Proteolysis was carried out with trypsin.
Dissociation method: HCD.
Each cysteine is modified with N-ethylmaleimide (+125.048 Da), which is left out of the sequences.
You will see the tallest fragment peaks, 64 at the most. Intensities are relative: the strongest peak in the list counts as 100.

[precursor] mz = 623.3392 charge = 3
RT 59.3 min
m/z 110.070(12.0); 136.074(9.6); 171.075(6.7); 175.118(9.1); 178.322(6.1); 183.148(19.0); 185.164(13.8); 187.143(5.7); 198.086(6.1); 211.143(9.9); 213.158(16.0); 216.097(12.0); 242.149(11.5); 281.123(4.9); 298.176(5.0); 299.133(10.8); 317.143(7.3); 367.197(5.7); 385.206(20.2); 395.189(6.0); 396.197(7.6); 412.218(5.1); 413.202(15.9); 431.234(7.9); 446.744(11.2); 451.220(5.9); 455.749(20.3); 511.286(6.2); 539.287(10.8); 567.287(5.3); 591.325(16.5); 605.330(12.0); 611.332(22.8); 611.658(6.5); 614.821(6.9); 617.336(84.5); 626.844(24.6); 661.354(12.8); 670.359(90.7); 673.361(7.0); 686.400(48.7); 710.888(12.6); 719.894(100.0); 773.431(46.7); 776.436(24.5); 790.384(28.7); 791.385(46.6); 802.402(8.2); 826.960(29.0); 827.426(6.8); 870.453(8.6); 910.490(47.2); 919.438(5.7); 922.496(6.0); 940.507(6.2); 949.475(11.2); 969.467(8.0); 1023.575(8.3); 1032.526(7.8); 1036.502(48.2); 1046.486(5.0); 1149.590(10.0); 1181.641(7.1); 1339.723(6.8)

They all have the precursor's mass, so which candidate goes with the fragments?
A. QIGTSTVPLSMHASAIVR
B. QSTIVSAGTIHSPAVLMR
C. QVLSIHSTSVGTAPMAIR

Chosen: B (QSTIVSAGTIHSPAVLMR).

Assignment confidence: very strong, 99%
Ions assigned: 719.894 y(14)^2, 670.359 y(13)^2, 617.336 p-H2O^3, 686.400 y(6), 910.490 y(8), 773.431 y(7), 826.960 y(16)^2, 626.844 y(12)^2, 776.436 y(15)^2, 455.749 y(8)^2, 591.325 y(11)^2, 213.158 internal-IV, 413.202 b(4)-NH3, 185.164 internal-IV-CO, 661.354 y(13)-H2O^2, 710.888 y(14)-H2O^2, 110.070 imm(H), 216.097 b(2), 446.744 y(8)-H2O^2, 299.133 b(3)-H2O, 539.287 b(11)-H2O^2, 175.118 y(1), 1023.575 y(9), 317.143 b(3), 1181.641 y(11), 1339.723 y(13), 827.426 b(9)-H2O, 511.286 b(5)-H2O, 940.507 b(10)-H2O, 198.086 b(2)-H2O, 412.218 b(4)-H2O